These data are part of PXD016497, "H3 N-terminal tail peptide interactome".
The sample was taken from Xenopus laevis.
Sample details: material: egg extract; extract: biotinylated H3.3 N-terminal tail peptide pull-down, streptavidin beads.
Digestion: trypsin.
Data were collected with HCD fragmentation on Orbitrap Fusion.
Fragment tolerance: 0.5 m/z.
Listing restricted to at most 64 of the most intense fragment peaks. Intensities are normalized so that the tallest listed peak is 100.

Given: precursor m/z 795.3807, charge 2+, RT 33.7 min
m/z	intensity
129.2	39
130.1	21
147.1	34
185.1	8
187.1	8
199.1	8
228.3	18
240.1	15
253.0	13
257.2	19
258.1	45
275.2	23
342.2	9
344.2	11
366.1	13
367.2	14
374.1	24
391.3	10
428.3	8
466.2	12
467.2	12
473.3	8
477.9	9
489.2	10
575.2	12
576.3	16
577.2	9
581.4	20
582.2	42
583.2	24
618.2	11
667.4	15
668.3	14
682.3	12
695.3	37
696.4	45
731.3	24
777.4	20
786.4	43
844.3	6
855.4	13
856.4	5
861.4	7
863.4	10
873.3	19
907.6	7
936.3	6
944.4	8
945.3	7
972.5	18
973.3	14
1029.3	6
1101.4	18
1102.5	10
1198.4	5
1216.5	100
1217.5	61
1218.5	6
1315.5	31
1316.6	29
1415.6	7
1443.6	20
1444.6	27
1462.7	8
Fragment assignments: 147.1 -> y1, 275.2 -> y2, 374.1 -> y3, 489.2 -> y4, 618.2 -> y5, 861.4 -> y8, 731.3 -> y12^2+, 258.1 -> b2, 873.3 -> b7, 972.5 -> b8, 1101.4 -> b9, 1216.5 -> b10, 1315.5 -> b11, 1443.6 -> b12, 257.2 -> y2-H2O, 844.3 -> y8-NH3, 240.1 -> b2-H2O, 855.4 -> b7-H2O, 428.3 -> b7-H2O^2+, 1198.4 -> b10-H2O, 1415.6 -> a12, 129.2 -> y1-H2O or y2-H2O^2+, 786.4 -> precursor-H2O^2+, 973.3 -> b8 M+1, 1102.5 -> b9 M+1, 1217.5 -> b10 M+1, 1316.6 -> b11 M+1
First choice: [Acetyl]-SQREWGSVEDVQK (firm, 98%)
Modifications: acetylation on the N-terminus
Calculated monoisotopic mass: 1588.7481 Da
Precursor error: -0.8 ppm
Explained intensity: 55%
Cleavages seen: 9 of 12
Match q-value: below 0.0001
Protein: Pleiotropic regulator 1 (plrg1.S, A0A1L8HLS8)
Residues: 2-14
Species: Xenopus laevis
Order not fixed by the main ion series: R3-W5, G6-S7